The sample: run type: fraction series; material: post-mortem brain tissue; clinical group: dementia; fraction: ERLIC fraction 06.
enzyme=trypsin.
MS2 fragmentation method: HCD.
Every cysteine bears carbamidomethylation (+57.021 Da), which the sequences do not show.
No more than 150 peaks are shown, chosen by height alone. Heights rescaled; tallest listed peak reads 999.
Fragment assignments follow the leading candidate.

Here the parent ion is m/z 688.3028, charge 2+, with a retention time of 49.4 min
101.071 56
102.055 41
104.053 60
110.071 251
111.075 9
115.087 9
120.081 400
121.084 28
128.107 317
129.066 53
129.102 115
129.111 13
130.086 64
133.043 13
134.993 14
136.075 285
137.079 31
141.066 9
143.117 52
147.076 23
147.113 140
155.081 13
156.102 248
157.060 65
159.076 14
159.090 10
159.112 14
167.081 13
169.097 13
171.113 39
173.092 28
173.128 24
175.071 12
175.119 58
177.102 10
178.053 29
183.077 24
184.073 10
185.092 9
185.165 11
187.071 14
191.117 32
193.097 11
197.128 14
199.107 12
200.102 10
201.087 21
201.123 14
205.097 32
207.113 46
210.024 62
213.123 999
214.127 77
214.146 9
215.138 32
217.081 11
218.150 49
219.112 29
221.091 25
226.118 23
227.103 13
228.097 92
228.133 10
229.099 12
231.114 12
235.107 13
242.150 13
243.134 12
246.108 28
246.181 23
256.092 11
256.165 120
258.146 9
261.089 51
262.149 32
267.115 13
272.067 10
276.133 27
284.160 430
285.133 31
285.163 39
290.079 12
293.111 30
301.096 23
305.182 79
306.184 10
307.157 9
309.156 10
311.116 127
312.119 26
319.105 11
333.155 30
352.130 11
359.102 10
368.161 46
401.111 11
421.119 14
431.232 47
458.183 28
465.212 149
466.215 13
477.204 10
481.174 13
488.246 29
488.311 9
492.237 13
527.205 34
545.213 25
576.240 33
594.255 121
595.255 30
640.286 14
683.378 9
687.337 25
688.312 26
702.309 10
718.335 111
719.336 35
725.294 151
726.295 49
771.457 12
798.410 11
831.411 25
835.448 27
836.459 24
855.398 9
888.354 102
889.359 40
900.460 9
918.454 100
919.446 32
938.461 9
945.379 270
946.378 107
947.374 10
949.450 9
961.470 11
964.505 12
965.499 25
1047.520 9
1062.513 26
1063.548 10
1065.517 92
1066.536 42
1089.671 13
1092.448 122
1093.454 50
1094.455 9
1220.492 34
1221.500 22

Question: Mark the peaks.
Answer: 147.11 (y1 +K), 218.15 (y2 +A), 305.18 (y3 +S), 465.21 (y4 +C), 594.26 (y5 +E), 725.29 (y6 +M), 888.35 (y7 +Y), 945.38 (y8 +G), 1092.45 (y9 +F), 156.10 (b1 +[+42.0106]-I), 213.12 (b2 +G), 284.16 (b3 +A), 431.23 (b4 +F), 488.25 (b5 +G), 129.10 (y1-18), 130.09 (y1-17), 201.12 (y2-17), 576.24 (y5-18), 128.11 (a1), 256.17 (a3), 101.07 (internal-GA-28), 129.07 (internal-GA), 141.07 (internal-SA-18), 159.08 (internal-SA), 177.10 (internal-FG-28), 191.12 (internal-AF-28), 193.10 (internal-GY-28), 205.10 (internal-FG), 219.11 (internal-AF), 221.09 (internal-GY), 261.09 (internal-ME), 272.07 (internal-EC-18), 276.13 (internal-GAF), 290.08 (internal-EC), 301.10 (internal-CSA-18), 319.11 (internal-CSA), 333.16 (internal-GAFG), 352.13 (internal-GYM), 368.16 (internal-FGY), 421.12 (internal-MEC), 481.17 (internal-GYME), 102.06 (immonium E), 104.05 (immonium M), 120.08 (immonium F), 133.04 (immonium C(cam)), 136.08 (immonium Y), 121.08 (immonium F iso1), 129.11 (a1 iso1), 137.08 (immonium Y iso1), 214.13 (b2 iso1), 285.16 (b3 iso1), 306.18 (y3 iso1), 466.22 (y4 iso1), 595.26 (y5 iso1), 726.30 (y6 iso1), 889.36 (y7 iso1), 946.38 (y8 iso1), 947.37 (y8 iso2), 1093.45 (y9 iso1), 1094.46 (y9 iso2)

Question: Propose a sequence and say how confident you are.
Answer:
1. [+42.0106]-IGAFGYMECSAK - 0.99

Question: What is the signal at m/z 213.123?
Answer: The m/z 213.123 peak is b2, meaning the first 2 residues (IG), charge 1+.

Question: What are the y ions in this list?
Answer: y1, y2, y3, y4, y5, y6, y7, y8 and y9.

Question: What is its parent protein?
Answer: Transforming protein RhoA (RHOA, P61586), residues 151 to 162.

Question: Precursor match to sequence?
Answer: The calculated m/z comes out at 688.3047, for an error of -2.7 ppm.